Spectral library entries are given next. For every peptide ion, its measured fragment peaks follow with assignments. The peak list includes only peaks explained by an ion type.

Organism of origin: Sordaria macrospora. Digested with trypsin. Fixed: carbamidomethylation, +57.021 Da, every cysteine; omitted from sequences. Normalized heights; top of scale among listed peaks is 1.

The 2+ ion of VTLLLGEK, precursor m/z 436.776
72.08 : 1.000 imm V
74.06 : 0.030 imm T
86.10 : 0.242 imm L/I
129.10 : 0.031 y1-H2O
130.09 : 0.021 y1-NH3
147.11 : 0.073 y1
171.11 : 0.012 int(LG)
173.13 : 0.450 a2
183.11 : 0.082 b2-H2O
187.14 : 0.081 int(TL-CO)
197.13 : 0.011 int(TL-H2O)
199.18 : 0.078 int(LL-CO)
201.12 : 0.264 b2
215.14 : 0.075 int(TL)
227.17 : 0.093 int(LL)
258.14 : 0.032 y2-H2O
276.16 : 0.031 y2
284.20 : 0.025 int(LLG)
296.20 : 0.112 b3-H2O
300.16 : 0.042 int(LGE)
315.17 : 0.011 y3-H2O
328.22 : 0.042 int(TLL)
333.18 : 0.253 y3
397.28 : 0.011 int(LLLG)
413.24 : 0.032 int(LLGE)
427.77 : 0.012 prec-H2O²⁺
446.26 : 0.343 y4
559.34 : 0.271 y5
672.43 : 0.455 y6
755.46 : 0.012 y7-H2O
773.48 : 0.225 y7
Assignment confidence: 0.99

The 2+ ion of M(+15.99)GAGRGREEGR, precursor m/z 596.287
84.04 : 0.019 imm E-H2O
102.06 : 0.061 imm E
141.07 : 0.126 b2-CH4SO
175.12 : 0.206 y1
205.06 : 0.862 b2
212.10 : 0.086 b3-CH4SO
248.11 : 0.023 a3
276.10 : 1.000 b3
361.19 : 0.159 y3
564.29 : 0.090 prec-CH4SO²⁺
646.33 : 0.015 y5
916.47 : 0.540 y8
987.51 : 0.784 y9
Assignment confidence: 0.90